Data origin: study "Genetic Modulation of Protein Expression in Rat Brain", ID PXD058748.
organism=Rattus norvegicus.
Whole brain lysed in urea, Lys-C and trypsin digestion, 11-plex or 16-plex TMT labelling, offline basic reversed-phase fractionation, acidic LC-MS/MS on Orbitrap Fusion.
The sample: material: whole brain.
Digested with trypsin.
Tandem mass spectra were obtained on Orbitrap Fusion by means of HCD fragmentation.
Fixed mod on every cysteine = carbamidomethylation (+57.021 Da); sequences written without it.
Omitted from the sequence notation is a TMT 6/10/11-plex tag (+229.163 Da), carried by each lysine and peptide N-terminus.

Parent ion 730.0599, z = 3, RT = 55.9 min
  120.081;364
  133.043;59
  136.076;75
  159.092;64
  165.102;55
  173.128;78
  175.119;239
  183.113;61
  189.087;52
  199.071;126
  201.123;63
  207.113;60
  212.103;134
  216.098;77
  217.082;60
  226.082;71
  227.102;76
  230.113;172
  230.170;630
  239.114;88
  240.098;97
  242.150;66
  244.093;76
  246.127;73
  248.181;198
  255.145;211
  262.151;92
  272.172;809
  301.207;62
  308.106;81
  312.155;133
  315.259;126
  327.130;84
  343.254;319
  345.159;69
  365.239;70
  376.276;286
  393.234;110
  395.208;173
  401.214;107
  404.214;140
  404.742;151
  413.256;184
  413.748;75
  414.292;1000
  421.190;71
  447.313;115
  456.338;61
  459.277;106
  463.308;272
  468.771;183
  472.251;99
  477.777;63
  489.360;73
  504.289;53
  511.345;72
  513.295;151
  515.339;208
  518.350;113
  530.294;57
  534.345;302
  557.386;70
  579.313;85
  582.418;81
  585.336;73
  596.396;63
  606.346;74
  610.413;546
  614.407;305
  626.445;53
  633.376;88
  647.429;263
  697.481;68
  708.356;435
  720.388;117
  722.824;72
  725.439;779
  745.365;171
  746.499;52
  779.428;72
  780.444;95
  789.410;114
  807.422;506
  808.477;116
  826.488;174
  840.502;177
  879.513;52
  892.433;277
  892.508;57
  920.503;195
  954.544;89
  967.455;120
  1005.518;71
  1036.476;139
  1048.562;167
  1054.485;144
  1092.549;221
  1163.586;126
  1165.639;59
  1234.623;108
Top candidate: IAPVDTQAASLFCLAEPR (0.99)
PTMs: only the fixed ones
Calculated monoisotopic mass: 2187.1561 Da
Intensity explained: 47%
Backbone bonds with an ion: 17 of 17
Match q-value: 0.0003
Organism: Rattus norvegicus
Observed mass: 2187.158 Da
Residues the ladder does not order: none
What each peak is: 120.081 imm F; 133.043 imm C(cam); 175.119 y1; 212.103 internal-AAS-H2O; 230.113 internal-AAS; 230.170 intact tag; 255.145 y2-NH3; 272.172 y2; 312.155 internal-PVD; 315.259 a1; 343.254 b1; 345.159 internal-CLA; 401.214 y3; 414.292 b2; 421.190 internal-LFC; 472.251 y4; 511.345 b3; 582.418 a4; 585.336 y5; 610.413 b4; 725.439 b5; 745.365 y6; 808.477 b6-H2O; 826.488 b6; 892.433 y7; 954.544 b7; 1005.518 y8; 1092.549 y9; 1163.586 y10; 1165.639 b10-H2O; 1234.623 y11